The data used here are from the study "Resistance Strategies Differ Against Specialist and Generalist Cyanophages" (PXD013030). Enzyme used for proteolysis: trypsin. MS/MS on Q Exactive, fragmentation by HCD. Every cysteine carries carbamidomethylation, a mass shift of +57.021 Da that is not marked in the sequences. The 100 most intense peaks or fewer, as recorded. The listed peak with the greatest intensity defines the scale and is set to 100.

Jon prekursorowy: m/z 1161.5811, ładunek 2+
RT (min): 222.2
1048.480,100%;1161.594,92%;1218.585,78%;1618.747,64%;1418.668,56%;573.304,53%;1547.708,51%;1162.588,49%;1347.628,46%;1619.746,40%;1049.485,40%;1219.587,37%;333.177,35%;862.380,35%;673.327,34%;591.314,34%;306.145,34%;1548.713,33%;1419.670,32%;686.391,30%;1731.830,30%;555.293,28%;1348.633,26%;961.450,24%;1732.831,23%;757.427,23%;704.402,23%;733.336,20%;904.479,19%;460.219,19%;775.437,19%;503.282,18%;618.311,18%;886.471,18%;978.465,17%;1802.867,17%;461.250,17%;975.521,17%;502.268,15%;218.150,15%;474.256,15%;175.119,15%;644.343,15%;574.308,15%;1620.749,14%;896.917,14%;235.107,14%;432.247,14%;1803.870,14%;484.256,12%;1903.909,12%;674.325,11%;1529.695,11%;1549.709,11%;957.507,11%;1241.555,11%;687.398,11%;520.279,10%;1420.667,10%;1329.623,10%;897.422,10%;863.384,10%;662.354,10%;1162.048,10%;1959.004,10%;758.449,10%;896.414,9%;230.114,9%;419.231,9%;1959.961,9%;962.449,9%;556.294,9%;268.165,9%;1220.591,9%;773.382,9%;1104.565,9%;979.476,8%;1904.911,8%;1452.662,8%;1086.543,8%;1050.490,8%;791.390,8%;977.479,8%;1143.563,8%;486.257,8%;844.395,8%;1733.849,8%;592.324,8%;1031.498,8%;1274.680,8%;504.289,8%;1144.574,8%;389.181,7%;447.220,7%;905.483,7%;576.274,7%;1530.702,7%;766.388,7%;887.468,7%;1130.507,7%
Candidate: SFALTALAEAEGISVEDDAVDAK, 90%
Elemental formula: C100H160N24O39
Mass error: +8.7 ppm
Cleavages seen: 19 of 22
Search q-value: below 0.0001
Precursor neutral mass: 2321.148 Da
Explained peaks: 218.150 y2 | 235.107 b2 | 306.145 b3 | 333.177 y3 | 419.231 b4 | 432.247 y4 | 486.257 y5-NH3 | 502.268 b5-H2O | 503.282 y5 | 504.289 y5 iso1 | 520.279 b5 | 573.304 b6-H2O | 574.308 b6-H2O iso1 | 591.314 b6 | 618.311 y6 | 686.391 b7-H2O | 687.398 b7-H2O iso1 | 704.402 b7 | 733.336 y7 | 757.427 b8-H2O | 775.437 b8 | 862.380 y8 | 863.384 y8 iso1 | 886.471 b9-H2O | 887.468 b9-H2O iso1 | 904.479 b9 | 905.483 b9 iso1 | 957.507 b10-H2O | 961.450 y9 | 962.449 y9 iso1 | 975.521 b10 | 1048.480 y10 | 1049.485 y10 iso1 | 1050.490 y10 iso2 | 1086.543 b11-H2O | 1104.565 b11 | 1143.563 b12-H2O | 1144.574 b12-H2O iso1 | 1218.585 y12 | 1219.587 y12 iso1 | 1220.591 y12 iso2 | 1329.623 y13-H2O | 1347.628 y13 | 1348.633 y13 iso1 | 1418.668 y14 | 1419.670 y14 iso1 | 1420.667 y14 iso2 | 1529.695 y15-H2O | 1530.702 y15-H2O iso1 | 1547.708 y15 | 1548.713 y15 iso1 | 1549.709 y15 iso2 | 1618.747 y16 | 1619.746 y16 iso1 | 1620.749 y16 iso2 | 1731.830 y17 | 1732.831 y17 iso1 | 1733.849 y17 iso2 | 1802.867 y18 | 1803.870 y18 iso1 | 1903.909 y19 | 1904.911 y19 iso1